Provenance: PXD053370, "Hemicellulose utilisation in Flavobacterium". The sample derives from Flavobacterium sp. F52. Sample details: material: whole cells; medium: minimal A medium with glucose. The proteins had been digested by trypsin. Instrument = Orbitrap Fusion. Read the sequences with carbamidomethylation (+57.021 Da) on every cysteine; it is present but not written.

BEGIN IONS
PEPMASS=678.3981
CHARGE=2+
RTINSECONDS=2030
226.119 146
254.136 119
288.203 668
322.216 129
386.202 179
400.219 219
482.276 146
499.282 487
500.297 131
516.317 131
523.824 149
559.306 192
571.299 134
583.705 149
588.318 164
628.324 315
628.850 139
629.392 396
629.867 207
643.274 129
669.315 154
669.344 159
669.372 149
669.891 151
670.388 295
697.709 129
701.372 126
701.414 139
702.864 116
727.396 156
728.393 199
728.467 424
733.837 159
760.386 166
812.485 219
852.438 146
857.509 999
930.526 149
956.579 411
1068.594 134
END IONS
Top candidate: VGDKVEVLIDIR
Confidence in the match: confident
Elemental formula: C60H106N16O19 | Explained intensity: 52% | Bonds covered: 6 of 11 | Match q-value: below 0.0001 | Residues whose order the peaks leave open: V1-K4, I9-D10, I11-R12
Explained peaks: y2 (288.203), y4 (516.317), y5 (629.392), y6 (728.467), y7 (857.509), y8 (956.579), b4 (400.219), b5 (499.282), b6 (628.324), b7 (727.396), b10 (1068.594), y3-NH3 (386.202), precursor-NH3++ (669.891)